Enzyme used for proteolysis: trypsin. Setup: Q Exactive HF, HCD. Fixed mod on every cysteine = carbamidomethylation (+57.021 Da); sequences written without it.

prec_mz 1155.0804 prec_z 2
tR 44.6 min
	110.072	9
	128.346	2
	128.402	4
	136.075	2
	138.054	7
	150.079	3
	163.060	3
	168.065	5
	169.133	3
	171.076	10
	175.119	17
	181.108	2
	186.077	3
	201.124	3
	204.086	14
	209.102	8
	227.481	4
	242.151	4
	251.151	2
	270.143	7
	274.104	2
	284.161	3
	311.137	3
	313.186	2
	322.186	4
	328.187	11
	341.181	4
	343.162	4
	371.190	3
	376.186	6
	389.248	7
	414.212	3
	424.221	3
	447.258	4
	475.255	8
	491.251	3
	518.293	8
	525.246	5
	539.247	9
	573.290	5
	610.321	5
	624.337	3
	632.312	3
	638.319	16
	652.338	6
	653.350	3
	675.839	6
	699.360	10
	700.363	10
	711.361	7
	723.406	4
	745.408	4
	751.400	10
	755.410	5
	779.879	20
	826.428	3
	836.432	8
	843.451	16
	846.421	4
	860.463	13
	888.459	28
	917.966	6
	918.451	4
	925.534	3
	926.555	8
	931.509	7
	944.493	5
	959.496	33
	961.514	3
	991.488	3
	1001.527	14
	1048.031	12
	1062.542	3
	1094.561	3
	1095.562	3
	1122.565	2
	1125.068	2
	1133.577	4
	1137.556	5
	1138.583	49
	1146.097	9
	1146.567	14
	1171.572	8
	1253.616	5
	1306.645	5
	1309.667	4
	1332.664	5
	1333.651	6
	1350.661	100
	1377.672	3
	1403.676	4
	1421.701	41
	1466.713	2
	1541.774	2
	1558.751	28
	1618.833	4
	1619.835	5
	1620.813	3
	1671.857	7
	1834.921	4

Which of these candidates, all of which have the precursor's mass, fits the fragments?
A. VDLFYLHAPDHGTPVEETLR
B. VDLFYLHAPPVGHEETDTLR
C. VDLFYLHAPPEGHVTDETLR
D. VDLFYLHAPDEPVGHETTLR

Best fit: A
b and y ions with a match: 28 for A, 21 for B, 22 for C and 23 for D.

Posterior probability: 99%
Marked peaks:
1350.66,y12
1138.58,y10
1421.70,y13
959.50,b8
1558.75,y14
888.46,b7
779.88,y14++
175.12,y1
843.45,y7
638.32,b5
1001.53,y9
1146.57,precursor-NH3++
860.46,a7
1048.03,y18++
328.19,b3
751.40,b6
539.25,int DLFY
110.07,imm(H)
1146.10,precursor-H2O++
475.26,b4
518.29,y4
209.10,int HA
836.43,y15++
1171.57,b10
931.51,a8
711.36,y13++
1671.86,y15
389.25,y3
376.19,int DLF
917.97,y16++
1333.65,y12-NH3
675.84,y12++
1332.66,y12-H2O
610.32,a5
1253.62,y11
944.49,y8
322.19,int LHA
723.41,a6
1403.68,y13-H2O
447.26,a4
1834.92,y16
414.21,int YLH
424.22,int LFY
826.43,y7-NH3
311.14,int FY
991.49,y17++
251.15,int LH
1466.71,b13
181.11,int HA-CO
136.08,imm(Y)